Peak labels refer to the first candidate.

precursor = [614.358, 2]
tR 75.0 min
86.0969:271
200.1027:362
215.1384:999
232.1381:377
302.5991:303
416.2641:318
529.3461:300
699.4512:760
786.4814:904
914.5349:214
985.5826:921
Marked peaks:
86.0969 → immonium L/I
200.1027 → internal AQ
215.1384 → a2+
232.1381 → y2+
416.2641 → y4+
529.3461 → y5+
699.4512 → y7+
786.4814 → y8+
914.5349 → y9+
985.5826 → y10+
Proposed sequence: EIAQSGLLAIGR
Conf.: very high
Modified residues: none | Molecular formula: C53H94N16O17 | Monoisotopic mass: 1226.6983 Da | Explained intensity: 95% | Bonds covered: 7 of 11 | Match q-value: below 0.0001 | Source protein: Acetolactate synthase small subunit (ilvN, A0ACD4B1K7) | Measured neutral mass: 1226.701 Da

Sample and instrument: This one is from Microbacterium sp. Experimental condition: strain: Viu2A. Digestion was done with trypsin. Analysis was carried out on Q Exactive HF.